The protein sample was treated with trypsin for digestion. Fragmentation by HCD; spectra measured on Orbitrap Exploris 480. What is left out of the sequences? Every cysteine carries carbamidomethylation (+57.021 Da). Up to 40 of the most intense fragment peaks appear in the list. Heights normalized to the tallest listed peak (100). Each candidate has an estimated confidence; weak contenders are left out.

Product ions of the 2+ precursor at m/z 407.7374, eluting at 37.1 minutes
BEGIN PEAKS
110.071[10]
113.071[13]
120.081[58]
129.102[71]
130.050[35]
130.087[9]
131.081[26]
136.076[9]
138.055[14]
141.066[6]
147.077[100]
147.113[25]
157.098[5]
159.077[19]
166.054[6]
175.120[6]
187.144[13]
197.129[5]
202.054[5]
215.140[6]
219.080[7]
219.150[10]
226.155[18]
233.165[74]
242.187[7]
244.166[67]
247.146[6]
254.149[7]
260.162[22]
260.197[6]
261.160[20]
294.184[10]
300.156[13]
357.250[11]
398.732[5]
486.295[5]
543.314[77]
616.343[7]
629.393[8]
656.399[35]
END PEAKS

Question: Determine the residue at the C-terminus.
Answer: K (lysine).

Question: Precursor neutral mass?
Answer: By the relation M = (m/z − 1.00728) × 2, M is 813.460 Da.

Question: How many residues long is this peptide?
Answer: 8 residues.

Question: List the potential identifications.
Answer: GTIGELPK (almost certain, 99%)

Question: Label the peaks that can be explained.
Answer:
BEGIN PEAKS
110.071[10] [?]
113.071[13] [?]
120.081[58] [?]
129.102[71] [y1-18]
130.050[35] [?]
130.087[9] [y1-17]
131.081[26] [a2]
136.076[9] [?]
138.055[14] [?]
141.066[6] [b2-18]
147.077[100] [?]
147.113[25] [y1]
157.098[5] [?]
159.077[19] [b2]
166.054[6] [?]
175.120[6] [?]
187.144[13] [?]
197.129[5] [?]
202.054[5] [?]
215.140[6] [?]
219.080[7] [?]
219.150[10] [?]
226.155[18] [y2-18]
233.165[74] [?]
242.187[7] [?]
244.166[67] [y2]
247.146[6] [?]
254.149[7] [b3-18]
260.162[22] [?]
260.197[6] [?]
261.160[20] [?]
294.184[10] [?]
300.156[13] [int. IGE]
357.250[11] [y3]
398.732[5] [prec-18(2+)]
486.295[5] [y4]
543.314[77] [y5]
616.343[7] [?]
629.393[8] [?]
656.399[35] [y6]
END PEAKS

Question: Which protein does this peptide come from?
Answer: Neutral ceramidase (asah2, Q5W7F1), residues 579 to 586.

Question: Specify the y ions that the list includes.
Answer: y1, y2, y3, y4, y5 and y6.